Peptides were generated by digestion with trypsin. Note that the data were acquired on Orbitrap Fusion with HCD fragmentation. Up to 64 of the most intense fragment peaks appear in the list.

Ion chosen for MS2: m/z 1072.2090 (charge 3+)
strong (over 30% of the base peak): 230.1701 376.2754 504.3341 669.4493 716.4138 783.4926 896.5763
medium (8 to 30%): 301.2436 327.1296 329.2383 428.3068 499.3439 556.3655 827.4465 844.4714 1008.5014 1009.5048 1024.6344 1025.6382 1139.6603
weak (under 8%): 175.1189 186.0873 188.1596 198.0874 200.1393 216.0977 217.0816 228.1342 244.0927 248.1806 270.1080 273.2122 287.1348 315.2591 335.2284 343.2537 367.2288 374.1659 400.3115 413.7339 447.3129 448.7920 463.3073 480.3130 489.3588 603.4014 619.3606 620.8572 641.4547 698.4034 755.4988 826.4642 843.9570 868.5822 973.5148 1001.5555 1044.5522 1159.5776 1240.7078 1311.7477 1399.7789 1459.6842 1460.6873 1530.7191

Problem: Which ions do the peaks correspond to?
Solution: y1 +K(+229.16) (376.2754), y2 +A (447.3129), y3 +G (504.3341), y4 +D (619.3606), y5 +P (716.4138), y6 +Q (844.4714), y7 +E (973.5148), y8 +A (1044.5522), y9 +D (1159.5776), y12 +GNE (1459.6842), y13 +A (1530.7191), b1 +(+229.16)-V (329.2383), b2 +V (428.3068), b3 +A (499.3439), b4 +G (556.3655), b5 +L (669.4493), b6 +N (783.4926), b7 +I (896.5763), b8 +Q (1024.6344), b9 +D (1139.6603), b10 +T (1240.7078), b11 +A (1311.7477), y5-H2O (698.4034), y6-H2O (826.4642), y6-NH3 (827.4465), y6-H2O(2+) (413.7339), a1 (301.2436), a2 (400.3115), a5 (641.4547), a6 (755.4988), a7 (868.5822), internal-NA (186.0873), internal-TN-H2O (198.0874), internal-LN-CO (200.1393), internal-TN (216.0977), internal-DT (217.0816), internal-LN (228.1342), internal-QD (244.0927), internal-PDG (270.1080), internal-TNA (287.1348), internal-ASTN (374.1659), tag ion (230.1701), b8 M+1 (1025.6382), y12 M+1 (1460.6873)

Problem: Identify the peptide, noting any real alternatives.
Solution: {"(+229.16)-VVAGLNIQDTASTNAAGNEDAEQPDGAK(+229.16)": "99%"}

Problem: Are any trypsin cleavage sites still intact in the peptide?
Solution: Missed sites: 0.

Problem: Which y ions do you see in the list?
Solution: y1, y2, y3, y4, y5, y6, y7, y8, y9, y12 and y13.

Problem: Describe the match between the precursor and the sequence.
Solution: By calculation the m/z is 1072.2125, which means an error of -3.2 ppm.

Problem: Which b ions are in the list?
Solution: b1, b2, b3, b4, b5, b6, b7, b8, b9, b10 and b11.